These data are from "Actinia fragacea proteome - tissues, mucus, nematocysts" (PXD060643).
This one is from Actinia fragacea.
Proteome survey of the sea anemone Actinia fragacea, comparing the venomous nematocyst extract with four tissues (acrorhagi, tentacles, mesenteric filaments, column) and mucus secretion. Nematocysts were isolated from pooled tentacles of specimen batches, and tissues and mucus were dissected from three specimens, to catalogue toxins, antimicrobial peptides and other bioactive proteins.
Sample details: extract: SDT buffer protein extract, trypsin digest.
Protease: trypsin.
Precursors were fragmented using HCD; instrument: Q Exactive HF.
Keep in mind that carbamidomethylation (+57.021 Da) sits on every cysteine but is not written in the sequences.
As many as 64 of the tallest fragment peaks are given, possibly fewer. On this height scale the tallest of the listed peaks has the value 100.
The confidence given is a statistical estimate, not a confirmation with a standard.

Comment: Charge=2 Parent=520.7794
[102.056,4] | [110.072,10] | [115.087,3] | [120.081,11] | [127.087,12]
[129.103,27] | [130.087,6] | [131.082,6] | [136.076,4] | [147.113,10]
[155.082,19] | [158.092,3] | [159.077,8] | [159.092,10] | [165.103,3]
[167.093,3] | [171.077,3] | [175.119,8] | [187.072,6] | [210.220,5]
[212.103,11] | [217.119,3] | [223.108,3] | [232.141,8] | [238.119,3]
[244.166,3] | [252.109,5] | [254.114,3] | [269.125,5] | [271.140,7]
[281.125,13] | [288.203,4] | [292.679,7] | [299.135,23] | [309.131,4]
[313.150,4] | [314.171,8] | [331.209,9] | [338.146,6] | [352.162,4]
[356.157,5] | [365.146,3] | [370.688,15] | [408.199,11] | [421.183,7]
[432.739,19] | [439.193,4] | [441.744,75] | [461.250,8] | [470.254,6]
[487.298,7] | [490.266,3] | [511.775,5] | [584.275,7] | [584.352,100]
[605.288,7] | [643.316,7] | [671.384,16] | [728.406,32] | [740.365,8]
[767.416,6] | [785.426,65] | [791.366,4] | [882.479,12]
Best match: TGPGGSPGVVGR
Confidence in the match: very strong
Competing matches: none found
Modified residues: none
Explained intensity: 67%
Measured neutral mass: 1039.544 Da
Residues whose order the peaks leave open: G8-V9
Annotation: y1 at 175.12, y2 at 232.14, y3 at 331.21, y5 at 487.30, y6 at 584.35, y6++ at 292.68, y7 at 671.38, y8 at 728.41, y9 at 785.43, y10 at 882.48, y10++ at 441.74, y11++ at 470.25, b2 at 159.08, b4 at 313.15, y1-NH3 at 158.09, y9-H2O at 767.42, y10-H2O++ at 432.74, y11-H2O++ at 461.25, b3-H2O at 238.12, b5-H2O at 352.16, b6-H2O at 439.19, a2 at 131.08, precursor-H2O++ at 511.78, internal GP-CO at 127.09, internal GP at 155.08, internal GPG at 212.10, internal GPGG at 269.13, internal PGGS at 299.14